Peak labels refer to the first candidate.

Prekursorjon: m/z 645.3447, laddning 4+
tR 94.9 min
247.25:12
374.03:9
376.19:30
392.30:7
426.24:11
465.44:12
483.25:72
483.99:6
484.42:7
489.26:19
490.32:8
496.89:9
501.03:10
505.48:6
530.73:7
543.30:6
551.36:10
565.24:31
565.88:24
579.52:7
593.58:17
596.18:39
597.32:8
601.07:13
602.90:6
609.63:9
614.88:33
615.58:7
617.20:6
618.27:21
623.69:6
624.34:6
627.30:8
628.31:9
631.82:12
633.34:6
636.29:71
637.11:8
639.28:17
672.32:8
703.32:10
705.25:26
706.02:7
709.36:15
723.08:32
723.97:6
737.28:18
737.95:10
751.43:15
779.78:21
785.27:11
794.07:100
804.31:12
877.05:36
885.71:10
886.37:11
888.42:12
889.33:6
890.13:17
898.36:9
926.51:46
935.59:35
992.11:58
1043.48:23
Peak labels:
794.07  b13++
483.25  y5
992.11  b17++
926.51  b16-H2O++
596.18  y6
877.05  b15-H2O++
935.59  b16++
1043.48  b9-NH3 or y20-H2O++
737.28  b12++
709.36  y7
886.37  b15++
426.24  y4
703.32  y13++
496.89  y10++
597.32  y6 13C
First choice: [TMT6plex]-SASAEAANEIHYIPSVLIGGHGR (0.90)
PTMs: a TMT 6/10/11-plex tag on the N-terminus | Precursor mass error: -0.2 ppm | Bond coverage: 8 of 22 | Source protein: Astrotactin-1 (Astn1, Q61137) | Position in protein: 192-214 | Taxon: Mus musculus | Neutral mass: 2577.350 Da

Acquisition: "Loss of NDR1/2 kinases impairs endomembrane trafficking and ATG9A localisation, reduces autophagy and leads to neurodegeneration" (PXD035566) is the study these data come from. Species of origin: Mus musculus. The sample: strain: C57BL/6J background; material: hippocampus; time: postnatal day 20; extract: total proteome (phospho-enrichment flow-through), high-pH reversed-phase fraction; tmt mix: 5 control and 5 Ndr1/2 double knockout hippocampi; fraction: high-pH fraction 4. Proteins were subjected to digestion with trypsin. Spectra were acquired by CID fragmentation; the instrument was Orbitrap Eclipse. Fragments were measured at unit resolution, so match them within 0.5 m/z.